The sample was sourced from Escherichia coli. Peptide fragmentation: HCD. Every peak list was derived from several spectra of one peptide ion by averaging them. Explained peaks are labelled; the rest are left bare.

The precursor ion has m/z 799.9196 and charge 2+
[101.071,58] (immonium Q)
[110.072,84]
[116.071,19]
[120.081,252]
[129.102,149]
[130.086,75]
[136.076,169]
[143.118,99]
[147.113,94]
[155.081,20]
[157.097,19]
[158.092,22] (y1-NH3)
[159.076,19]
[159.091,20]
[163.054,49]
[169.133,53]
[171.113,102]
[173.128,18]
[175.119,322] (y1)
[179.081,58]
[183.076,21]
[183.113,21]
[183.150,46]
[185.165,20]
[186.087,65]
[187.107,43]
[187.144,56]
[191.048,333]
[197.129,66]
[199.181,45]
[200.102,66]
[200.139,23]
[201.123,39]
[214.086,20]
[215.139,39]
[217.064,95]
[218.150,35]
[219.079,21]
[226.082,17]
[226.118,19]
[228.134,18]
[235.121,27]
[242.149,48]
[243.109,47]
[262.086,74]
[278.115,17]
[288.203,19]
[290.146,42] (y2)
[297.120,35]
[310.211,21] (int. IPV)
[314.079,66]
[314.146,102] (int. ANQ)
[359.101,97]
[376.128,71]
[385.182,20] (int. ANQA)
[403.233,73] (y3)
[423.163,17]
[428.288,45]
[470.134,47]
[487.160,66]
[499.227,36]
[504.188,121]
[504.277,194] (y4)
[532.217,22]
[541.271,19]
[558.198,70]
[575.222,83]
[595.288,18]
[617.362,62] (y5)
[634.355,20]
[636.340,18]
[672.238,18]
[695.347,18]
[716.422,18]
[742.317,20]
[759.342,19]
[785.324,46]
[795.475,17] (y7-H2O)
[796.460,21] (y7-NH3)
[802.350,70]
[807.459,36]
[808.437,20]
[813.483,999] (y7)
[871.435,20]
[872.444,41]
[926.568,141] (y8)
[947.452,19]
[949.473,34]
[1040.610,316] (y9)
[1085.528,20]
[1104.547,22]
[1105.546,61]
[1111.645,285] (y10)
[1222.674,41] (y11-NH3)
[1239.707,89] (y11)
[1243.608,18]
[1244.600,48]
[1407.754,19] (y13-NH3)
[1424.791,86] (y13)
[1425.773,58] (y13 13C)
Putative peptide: [+43.0058]-MANQANIPVITLDR, secure
PTMs: carbamylation on the N-terminus
Chemical formula: C67H115N21O22S
Species: Escherichia coli
Order not fixed by the main ion series: A2-N3, P8-V9